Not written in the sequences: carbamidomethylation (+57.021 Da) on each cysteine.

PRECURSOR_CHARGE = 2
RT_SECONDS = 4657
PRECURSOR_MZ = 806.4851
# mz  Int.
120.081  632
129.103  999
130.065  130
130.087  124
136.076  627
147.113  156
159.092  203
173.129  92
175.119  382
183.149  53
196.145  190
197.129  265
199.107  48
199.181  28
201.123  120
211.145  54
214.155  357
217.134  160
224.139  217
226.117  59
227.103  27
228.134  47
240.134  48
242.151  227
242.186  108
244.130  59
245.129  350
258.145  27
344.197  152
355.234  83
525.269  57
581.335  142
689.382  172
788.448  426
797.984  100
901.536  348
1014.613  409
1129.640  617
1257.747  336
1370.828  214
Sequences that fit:
1) QLLKDLIVQCLLR | high
Formula: C72H130N20O19S; Monoisotopic mass: 1610.9542 Da; Precursor mass error: +0.9 ppm; Cleavages seen: 8 of 12; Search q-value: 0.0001; Measured neutral mass: 1610.956 Da
Assigned peaks:
mz,ion
175.119,y1
214.155,a2
224.139,b2-H2O
228.134,internal-VQ
242.151,b2
242.186,internal-LK
244.130,internal-KD
355.234,b3
581.335,b5-NH3
689.382,y5
788.448,y6
797.984,precursor-NH3(2+)
901.536,y7
1014.613,y8
1129.640,y9
1257.747,y10
1370.828,y11

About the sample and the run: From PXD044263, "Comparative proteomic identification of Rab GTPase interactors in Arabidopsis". Origin (species): Arabidopsis thaliana. Sample conditions: strain: Col-0; material: roots; treatment: naphthyl acetic acid; dose: 5 µM; time: 3 days after treatment (17 days growth); medium: 0.3x Murashige and Skoog, 1% sucrose, liquid; extract: anti-GFP co-immunoprecipitation of crosslinked microsomes. Enzyme: trypsin. For these measurements the instrument was Q Exactive.